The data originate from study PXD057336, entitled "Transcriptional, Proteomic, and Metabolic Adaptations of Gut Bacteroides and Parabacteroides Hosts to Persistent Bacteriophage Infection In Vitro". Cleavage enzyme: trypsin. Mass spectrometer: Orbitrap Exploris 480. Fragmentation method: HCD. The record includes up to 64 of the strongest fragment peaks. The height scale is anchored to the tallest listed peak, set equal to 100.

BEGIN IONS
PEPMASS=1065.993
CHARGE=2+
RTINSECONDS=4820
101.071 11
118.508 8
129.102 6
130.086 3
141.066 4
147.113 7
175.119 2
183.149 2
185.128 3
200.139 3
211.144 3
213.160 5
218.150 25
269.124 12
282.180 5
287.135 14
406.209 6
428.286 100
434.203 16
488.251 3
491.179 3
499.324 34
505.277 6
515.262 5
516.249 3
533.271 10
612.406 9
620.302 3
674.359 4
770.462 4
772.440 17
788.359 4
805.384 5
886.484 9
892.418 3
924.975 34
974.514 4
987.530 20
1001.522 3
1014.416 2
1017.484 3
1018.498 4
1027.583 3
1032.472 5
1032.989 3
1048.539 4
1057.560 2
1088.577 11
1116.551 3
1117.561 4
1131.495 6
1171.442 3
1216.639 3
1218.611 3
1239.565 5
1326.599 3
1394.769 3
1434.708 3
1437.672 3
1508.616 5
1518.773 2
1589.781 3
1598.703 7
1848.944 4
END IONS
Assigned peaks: y1 +K 147.113, y2 +A 218.150, y4 +PI 428.286, y5 +A 499.324, y6 +L 612.406, y7 +C(+57.02) 772.440, y8 +N 886.484, y9 +T 987.530, y10 +T 1088.577, y11 +C(+47.98) 1239.565, y12 +S 1326.599, y15 +SNA 1598.703, b3 +GTQ 287.135, b4 +F 434.203, b5 +V 533.271, b6 +S 620.302, b8 +NA 805.384, b9 +S 892.418, y1-H2O 129.102, y1-NH3 130.086, y2-H2O 200.139, b2-H2O 141.066, b3-H2O 269.124, b5-H2O 515.262, b5-NH3 516.249, b8-NH3 788.359, a4 406.209, a5 505.277, int PI-CO 183.149, int LA 185.128, int PI 211.144, int LAP 282.180, imm. Q 101.071
Leading candidate: GTQFVSNASC(+47.98)TTNC(+57.02)LAPIAK
Estimated probability: 0.90
PTMs: trioxidation on C10 and carbamidomethylation on C14 | Molecular formula: C87H143N25O33S2 | Bonds covered: 15 of 19 | Observed mass: 2129.971 Da | Order not shown by the fragments: G1-Q3, N7-A8, P17-I18